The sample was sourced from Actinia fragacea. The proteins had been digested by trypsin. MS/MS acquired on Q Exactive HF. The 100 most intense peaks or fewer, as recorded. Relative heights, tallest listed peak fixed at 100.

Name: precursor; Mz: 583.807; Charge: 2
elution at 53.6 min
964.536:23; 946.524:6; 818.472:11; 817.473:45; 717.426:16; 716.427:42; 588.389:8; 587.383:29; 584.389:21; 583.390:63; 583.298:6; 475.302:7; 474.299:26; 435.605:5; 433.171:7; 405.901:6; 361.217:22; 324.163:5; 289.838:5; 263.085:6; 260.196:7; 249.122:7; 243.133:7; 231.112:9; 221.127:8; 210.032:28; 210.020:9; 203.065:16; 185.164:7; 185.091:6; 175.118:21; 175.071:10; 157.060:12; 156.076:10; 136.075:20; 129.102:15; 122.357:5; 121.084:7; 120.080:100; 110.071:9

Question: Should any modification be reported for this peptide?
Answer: No.

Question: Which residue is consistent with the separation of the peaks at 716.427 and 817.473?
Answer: They sit 101.046 apart, and that matches threonine (T) (residue mass 101.048).

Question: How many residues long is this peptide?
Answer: Its length is 10 residues.

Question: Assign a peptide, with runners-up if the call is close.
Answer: SDFTELIVSR (0.99)

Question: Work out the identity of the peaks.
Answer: 120.080 [immonium F] | 121.084 [immonium F isotope] | 175.071 [a2] | 175.118 [y1] | 203.065 [b2] | 221.127 [int. FT-CO] | 231.112 [int. FT-H2O] | 243.133 [int. EL] | 249.122 [int. FT] | 361.217 [y3] | 433.171 [b4-H2O] | 474.299 [y4] | 475.302 [y4 isotope] | 587.383 [y5] | 588.389 [y5 isotope] | 716.427 [y6] | 717.426 [y6 isotope] | 817.473 [y7] | 818.472 [y7 isotope] | 946.524 [y8-H2O] | 964.536 [y8]

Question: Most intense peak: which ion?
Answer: Peak at m/z 120.080, assigned immonium F: the immonium ion of phenylalanine.

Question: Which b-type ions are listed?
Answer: b2.

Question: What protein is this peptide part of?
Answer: Reticulon-like protein (LOC116292711, A0A6P8HLT4, Actinia tenebrosa), residues 190 to 199.